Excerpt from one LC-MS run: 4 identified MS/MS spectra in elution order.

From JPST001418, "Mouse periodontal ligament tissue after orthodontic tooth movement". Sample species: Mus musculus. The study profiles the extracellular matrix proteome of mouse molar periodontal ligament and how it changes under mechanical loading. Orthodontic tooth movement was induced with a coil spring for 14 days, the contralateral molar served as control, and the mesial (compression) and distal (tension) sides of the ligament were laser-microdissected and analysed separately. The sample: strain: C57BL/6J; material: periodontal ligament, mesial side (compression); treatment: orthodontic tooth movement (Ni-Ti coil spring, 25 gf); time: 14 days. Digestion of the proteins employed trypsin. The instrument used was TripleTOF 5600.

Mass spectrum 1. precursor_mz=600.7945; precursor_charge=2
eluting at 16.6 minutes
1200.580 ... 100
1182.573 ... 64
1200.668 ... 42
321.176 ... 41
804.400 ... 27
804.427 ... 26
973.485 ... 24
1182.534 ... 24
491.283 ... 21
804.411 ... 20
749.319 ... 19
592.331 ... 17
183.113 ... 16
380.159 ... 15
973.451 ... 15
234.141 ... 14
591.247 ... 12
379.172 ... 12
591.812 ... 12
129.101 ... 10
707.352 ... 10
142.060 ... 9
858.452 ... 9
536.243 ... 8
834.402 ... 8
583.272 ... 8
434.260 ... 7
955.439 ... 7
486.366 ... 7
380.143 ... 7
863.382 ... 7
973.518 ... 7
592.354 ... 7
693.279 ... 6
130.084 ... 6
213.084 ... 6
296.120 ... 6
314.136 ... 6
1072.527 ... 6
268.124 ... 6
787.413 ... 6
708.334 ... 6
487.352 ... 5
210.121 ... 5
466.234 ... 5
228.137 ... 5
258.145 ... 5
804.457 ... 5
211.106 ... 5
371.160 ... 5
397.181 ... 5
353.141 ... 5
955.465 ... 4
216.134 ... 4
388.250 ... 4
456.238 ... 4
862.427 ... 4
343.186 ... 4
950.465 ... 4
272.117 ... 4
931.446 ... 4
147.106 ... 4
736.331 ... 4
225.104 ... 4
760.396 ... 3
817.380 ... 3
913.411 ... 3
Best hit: QMHPDTGISSK 90%
Monoisotopic mass: 1199.5605 Da; Order not shown by the fragments: M2-H3, S10-K11
Peak annotations: 129.101 (y_1-H2O), 130.084 (y_1-NH3), 216.134 (y_2-H2O), 234.141 (y_2), 258.145 (int GIS), 296.120 (b_5-H2O(2+)), 314.136 (int PDT), 321.176 (y_3), 380.143 (b_3-NH3), 434.260 (y_4), 491.283 (y_5), 592.331 (y_6), 707.352 (y_7), 804.411 (y_8), 863.382 (b_8-NH3), 1072.527 (y_10)

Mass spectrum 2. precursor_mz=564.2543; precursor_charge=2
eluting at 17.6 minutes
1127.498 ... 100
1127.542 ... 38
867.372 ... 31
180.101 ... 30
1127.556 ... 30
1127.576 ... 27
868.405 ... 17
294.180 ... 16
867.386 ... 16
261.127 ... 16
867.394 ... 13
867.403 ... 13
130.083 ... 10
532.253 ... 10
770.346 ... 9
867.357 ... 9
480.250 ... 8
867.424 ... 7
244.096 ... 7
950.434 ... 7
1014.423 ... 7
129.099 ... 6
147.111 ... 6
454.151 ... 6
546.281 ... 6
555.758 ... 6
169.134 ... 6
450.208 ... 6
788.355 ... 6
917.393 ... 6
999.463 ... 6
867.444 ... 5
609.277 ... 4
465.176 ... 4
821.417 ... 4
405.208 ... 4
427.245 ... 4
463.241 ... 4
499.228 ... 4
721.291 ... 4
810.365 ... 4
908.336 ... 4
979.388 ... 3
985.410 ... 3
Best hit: LM[+15.9949]GSNEGEFK 99%
Monoisotopic mass: 1126.4965 Da; Order not shown by the fragments: S4-N5, G7-E8
Peak annotations: 147.111 (y_1), 261.127 (b_2), 294.180 (y_2), 405.208 (y_3-H2O), 480.250 (y_4), 532.253 (precursor-CH4SO(2+)), 609.277 (y_5), 810.365 (y_7), 867.386 (y_8), 1014.423 (y_9), 1127.498 (precursor)

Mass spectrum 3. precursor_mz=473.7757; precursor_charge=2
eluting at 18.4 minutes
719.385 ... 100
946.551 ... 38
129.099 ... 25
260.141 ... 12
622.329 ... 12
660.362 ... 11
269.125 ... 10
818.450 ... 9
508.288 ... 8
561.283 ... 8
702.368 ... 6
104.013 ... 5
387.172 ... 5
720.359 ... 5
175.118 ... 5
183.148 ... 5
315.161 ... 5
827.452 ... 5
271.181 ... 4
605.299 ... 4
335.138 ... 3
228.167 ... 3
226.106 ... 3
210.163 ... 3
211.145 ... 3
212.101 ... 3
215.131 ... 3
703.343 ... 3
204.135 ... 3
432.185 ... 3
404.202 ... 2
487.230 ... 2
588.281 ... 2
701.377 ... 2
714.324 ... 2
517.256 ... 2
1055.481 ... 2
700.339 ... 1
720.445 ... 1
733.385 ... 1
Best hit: KVPNGYLR 99%
Monoisotopic mass: 945.5396 Da; Order not shown by the fragments: G5-L7
Peak annotations: 175.118 (y_1), 210.163 (b_2-H2O), 211.145 (b_2-NH3), 212.101 (int PN), 228.167 (b_2), 269.125 (int PNG), 271.181 (y_2-NH3), 432.185 (int PNGY), 508.288 (y_4), 605.299 (y_5-NH3), 622.329 (y_5), 702.368 (y_6-NH3), 719.385 (y_6), 818.450 (y_7), 946.551 (precursor)

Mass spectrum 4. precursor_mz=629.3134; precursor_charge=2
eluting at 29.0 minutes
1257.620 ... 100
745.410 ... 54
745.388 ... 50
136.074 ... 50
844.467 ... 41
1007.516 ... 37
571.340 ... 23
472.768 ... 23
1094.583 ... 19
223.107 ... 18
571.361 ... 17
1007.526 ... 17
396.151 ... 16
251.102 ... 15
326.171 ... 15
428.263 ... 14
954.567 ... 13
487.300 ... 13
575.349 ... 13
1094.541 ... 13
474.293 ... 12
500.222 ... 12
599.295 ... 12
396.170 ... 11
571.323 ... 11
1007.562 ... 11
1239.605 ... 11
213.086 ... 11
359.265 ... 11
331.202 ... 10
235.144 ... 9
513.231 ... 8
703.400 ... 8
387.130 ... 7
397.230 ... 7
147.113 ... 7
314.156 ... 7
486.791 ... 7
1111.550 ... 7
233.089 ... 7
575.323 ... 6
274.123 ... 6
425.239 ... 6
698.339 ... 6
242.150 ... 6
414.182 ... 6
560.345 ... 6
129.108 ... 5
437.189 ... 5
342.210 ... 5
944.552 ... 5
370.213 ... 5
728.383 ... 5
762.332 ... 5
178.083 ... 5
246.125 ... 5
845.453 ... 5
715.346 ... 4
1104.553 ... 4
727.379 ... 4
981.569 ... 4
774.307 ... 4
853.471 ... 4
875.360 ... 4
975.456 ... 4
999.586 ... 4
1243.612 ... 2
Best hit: YSYIC[+57.0215]PDLVK 99%
Monoisotopic mass: 1256.6111 Da; Order not shown by the fragments: I4-C5, L8-V9
Peak annotations: 136.074 (immonium Y), 147.113 (y_1), 223.107 (a_2), 233.089 (b_2-H2O), 251.102 (b_2), 326.171 (int PDL), 359.265 (y_3), 396.151 (b_3-H2O), 425.239 (int PDLV), 437.189 (int YIC[+57.0215]), 474.293 (y_4), 571.340 (y_5), 844.467 (y_7), 1007.526 (y_8), 1094.541 (y_9), 1257.620 (precursor)